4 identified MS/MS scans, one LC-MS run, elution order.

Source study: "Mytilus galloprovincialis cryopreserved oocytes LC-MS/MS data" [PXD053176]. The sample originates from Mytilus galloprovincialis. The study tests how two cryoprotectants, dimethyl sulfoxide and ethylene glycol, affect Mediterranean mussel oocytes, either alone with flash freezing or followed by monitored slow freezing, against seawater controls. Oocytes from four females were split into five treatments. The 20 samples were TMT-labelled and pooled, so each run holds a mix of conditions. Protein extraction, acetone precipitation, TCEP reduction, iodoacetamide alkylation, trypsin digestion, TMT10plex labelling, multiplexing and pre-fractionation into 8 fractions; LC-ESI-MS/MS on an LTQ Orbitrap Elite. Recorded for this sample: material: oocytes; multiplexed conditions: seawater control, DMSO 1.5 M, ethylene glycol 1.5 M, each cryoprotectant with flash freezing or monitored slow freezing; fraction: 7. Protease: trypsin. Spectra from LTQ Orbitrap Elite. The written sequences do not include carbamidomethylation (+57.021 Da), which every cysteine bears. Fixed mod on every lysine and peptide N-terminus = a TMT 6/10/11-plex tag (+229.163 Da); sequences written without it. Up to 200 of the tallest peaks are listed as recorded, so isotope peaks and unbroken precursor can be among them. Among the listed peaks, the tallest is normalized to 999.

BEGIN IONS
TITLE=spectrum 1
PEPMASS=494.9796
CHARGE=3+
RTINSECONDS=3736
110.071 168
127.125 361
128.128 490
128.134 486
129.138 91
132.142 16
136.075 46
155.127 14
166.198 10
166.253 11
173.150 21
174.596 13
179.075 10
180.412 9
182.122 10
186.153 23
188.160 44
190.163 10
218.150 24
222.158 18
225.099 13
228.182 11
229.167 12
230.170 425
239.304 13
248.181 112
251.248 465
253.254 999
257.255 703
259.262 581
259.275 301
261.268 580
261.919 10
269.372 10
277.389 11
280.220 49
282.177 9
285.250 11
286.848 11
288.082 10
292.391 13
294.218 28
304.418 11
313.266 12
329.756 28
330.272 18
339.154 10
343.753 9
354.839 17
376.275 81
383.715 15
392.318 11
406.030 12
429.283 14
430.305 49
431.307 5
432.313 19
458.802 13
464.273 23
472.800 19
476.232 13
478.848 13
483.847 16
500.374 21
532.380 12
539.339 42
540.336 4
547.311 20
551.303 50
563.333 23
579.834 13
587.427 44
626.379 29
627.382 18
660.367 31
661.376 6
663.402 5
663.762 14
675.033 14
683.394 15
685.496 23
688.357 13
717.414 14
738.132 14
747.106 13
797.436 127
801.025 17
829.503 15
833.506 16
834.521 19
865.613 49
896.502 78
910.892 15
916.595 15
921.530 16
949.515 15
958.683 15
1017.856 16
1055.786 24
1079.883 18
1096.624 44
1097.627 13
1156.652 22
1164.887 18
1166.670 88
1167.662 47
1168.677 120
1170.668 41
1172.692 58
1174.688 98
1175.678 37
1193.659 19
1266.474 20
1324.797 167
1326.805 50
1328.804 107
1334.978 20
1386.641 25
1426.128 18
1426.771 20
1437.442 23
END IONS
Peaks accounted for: 376.275 [y1+ +K], 539.339 [y2+ +Y], 626.379 [y3+ +S], 683.394 [y4+ +G], 797.436 [y6+ +GG], 896.502 [y7+ +V], 587.427 [b1+ +K], 294.218 [b1++], 343.753 [b2++ +V], 429.283 [b5++ +GGG], 472.800 [b6++ +S], 136.075 [Imm-Y], 230.170 [tag ion], 127.125 [reporter ion], 128.128 [reporter ion], 128.134 [reporter ion], 129.138 [reporter ion], 627.382 [y3+ M+1]
Interpretation: KVGGGSYK
Match probability: 0.90
Alternatives: n/a
Monoisotopic mass: 1481.9174 Da
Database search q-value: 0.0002
Order not fixed by the main ion series: none

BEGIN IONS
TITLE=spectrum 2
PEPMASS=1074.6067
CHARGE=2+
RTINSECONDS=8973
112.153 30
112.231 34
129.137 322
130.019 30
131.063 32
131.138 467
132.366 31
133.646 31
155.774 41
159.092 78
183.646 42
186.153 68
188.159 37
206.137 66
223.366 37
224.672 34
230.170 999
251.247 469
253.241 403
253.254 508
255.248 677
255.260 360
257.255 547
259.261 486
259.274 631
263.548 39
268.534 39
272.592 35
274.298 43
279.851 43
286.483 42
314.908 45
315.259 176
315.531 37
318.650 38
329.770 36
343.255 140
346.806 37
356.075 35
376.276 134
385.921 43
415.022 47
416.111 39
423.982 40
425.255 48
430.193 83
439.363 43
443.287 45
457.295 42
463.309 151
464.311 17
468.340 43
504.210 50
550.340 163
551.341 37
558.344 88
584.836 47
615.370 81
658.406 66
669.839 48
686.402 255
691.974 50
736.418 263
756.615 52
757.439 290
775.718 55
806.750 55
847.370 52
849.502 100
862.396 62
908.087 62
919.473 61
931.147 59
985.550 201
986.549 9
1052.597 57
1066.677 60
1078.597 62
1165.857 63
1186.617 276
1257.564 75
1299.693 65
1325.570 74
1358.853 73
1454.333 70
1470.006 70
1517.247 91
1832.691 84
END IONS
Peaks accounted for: 376.276 [y1+ +K], 463.309 [y2+ +S], 550.340 [y3+ +S], 736.418 [y4+ +W], 849.502 [y5+ +I], 343.255 [b1+ +L], 457.295 [b2+ +N], 558.344 [b3+ +T], 615.370 [b4+ +G], 686.402 [b5+ +A], 757.439 [b6+ +A], 985.550 [b8+ +ID], 1186.617 [b10+ +SN], 1299.693 [b11+ +L], 315.259 [a1+], 658.406 [a5+], 430.193 [internal-IDSN], 159.092 [Imm-W], 230.170 [tag ion], 129.137 [reporter ion], 131.138 [reporter ion], 464.311 [y2+ M+1], 551.341 [y3+ M+1], 986.549 [b8+ M+1]
Interpretation: LNTGAAIDSNLIWSSK
Match probability: 0.99
Alternatives: n/a
Monoisotopic mass: 2147.1992 Da
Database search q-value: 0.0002
Order not fixed by the main ion series: I7-D8, S9-N10

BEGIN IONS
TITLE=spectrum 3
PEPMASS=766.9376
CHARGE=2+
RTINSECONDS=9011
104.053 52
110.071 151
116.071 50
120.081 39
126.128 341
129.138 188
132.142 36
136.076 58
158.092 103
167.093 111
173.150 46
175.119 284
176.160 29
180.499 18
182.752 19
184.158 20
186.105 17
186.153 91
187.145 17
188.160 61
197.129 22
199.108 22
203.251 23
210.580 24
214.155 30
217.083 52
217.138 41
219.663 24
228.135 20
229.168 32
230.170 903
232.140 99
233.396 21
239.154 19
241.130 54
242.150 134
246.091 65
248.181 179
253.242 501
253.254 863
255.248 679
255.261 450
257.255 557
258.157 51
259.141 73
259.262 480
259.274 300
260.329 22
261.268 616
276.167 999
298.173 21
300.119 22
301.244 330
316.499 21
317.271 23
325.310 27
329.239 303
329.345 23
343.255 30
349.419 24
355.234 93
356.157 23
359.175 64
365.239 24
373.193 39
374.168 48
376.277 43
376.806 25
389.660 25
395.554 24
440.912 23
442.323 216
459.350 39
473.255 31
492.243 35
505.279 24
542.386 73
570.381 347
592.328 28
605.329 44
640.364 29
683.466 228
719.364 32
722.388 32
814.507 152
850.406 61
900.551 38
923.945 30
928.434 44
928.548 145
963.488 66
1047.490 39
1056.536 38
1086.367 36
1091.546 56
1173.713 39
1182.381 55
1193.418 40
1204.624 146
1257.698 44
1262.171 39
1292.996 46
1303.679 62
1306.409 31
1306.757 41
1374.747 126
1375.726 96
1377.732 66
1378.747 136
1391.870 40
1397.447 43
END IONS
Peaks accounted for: 175.119 [y1+ +R], 276.167 [y2+ +T], 492.243 [y4+ +TD], 605.329 [y5+ +L], 719.364 [y6+ +N], 850.406 [y7+ +M], 963.488 [y8+ +L], 1091.546 [y9+ +Q], 1204.624 [y10+ +L], 329.239 [b1+ +V], 442.323 [b2+ +L], 570.381 [b3+ +Q], 683.466 [b4+ +L], 814.507 [b5+ +M], 928.548 [b6+ +N], 1257.698 [b9+ +LTD], 158.092 [y1-NH3+], 258.157 [y2-H2O+], 259.141 [y2-NH3+], 374.168 [y3-NH3+], 301.244 [a1+], 542.386 [a3+], 900.551 [a6+], 355.234 [internal-LQL], 359.175 [internal-LMN], 373.193 [internal-QLM], 104.053 [Imm-M], 230.170 [tag ion], 126.128 [reporter ion], 129.138 [reporter ion]
Interpretation: VLQLMNLTDTR
Match probability: 0.99
Alternatives: n/a
Monoisotopic mass: 1531.8595 Da
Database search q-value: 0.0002
Order not fixed by the main ion series: T8-D9

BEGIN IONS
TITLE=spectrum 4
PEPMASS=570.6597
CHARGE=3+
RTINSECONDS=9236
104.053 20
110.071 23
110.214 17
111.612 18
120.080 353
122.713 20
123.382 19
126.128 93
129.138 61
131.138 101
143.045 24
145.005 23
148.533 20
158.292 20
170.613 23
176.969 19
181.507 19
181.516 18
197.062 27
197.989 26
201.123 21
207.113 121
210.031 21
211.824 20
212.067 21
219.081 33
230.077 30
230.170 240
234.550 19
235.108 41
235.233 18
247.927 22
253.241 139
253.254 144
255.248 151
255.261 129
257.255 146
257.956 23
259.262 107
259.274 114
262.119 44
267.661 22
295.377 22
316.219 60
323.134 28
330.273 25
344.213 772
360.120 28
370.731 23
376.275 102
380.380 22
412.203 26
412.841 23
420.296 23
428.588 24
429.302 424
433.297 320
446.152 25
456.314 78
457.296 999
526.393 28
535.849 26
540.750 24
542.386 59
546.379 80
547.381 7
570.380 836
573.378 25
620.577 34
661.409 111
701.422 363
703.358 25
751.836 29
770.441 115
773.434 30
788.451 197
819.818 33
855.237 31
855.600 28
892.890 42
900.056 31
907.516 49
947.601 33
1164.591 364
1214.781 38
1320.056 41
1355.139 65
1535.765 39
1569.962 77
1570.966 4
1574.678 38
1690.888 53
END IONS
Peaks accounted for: 376.275 [y1+ +K], 433.297 [y2+ +G], 546.379 [y3+ +I], 661.409 [y4+ +D], 344.213 [b1+ +N], 457.296 [b2+ +I], 701.422 [b4+ +LM], 788.451 [b5+ +S], 1164.591 [b8+ +FND], 770.441 [b5-H2O+], 316.219 [a1+], 429.302 [a2+], 542.386 [a3+], 207.113 [internal-SF-CO], 219.081 [internal-MS], 230.077 [internal-ND], 235.108 [internal-SF], 262.119 [internal-FN], 104.053 [Imm-M], 120.080 [Imm-F], 230.170 [tag ion], 126.128 [reporter ion], 129.138 [reporter ion], 131.138 [reporter ion], 547.381 [y3+ M+1]
Interpretation: NILMSFNDIGK
Match probability: 0.99
Alternatives: n/a
Monoisotopic mass: 1708.9588 Da
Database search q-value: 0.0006
Order not fixed by the main ion series: L3-M4, F6-N7